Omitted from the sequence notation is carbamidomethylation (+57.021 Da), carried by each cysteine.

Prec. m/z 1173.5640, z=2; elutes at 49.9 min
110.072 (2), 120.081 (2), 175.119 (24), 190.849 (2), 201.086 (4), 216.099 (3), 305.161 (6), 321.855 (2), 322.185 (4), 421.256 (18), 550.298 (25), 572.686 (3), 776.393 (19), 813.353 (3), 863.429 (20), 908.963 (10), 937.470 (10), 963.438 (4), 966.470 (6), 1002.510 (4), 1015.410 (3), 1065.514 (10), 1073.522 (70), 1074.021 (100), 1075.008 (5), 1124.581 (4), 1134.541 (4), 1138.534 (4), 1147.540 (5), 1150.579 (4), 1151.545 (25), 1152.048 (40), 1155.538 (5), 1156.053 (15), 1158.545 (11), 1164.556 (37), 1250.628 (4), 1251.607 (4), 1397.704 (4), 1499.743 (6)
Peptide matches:
#1 AEAGSGGPGFTFTFRSPEEVFR | 90%
Formula: C106H152N28O33
Explained intensity: 69%
Bond coverage: 9 of 21
Source protein: DnaJ homolog subfamily B member 2 (DNAJB2, P25686)
Protein positions: 83-104
Measured neutral mass: 2345.113 Da
Fragment ions: 1074.021 y20++ iso1; 1073.522 y20++; 1164.556 parent-H2O++; 550.298 y4; 175.119 y1; 863.429 y7; 776.393 y6; 421.256 y3; 937.470 y16++; 908.963 y15++; 305.161 y2-NH3; 1250.628 y10-NH3; 1002.510 y8-NH3; 322.185 y2; 201.086 b2; 963.438 b19++; 813.353 b10-H2O; 216.099 int. AGS; 120.081 immonium F

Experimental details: The specimen is from Homo sapiens. Cleavage enzyme: trypsin. Fragmentation used: HCD.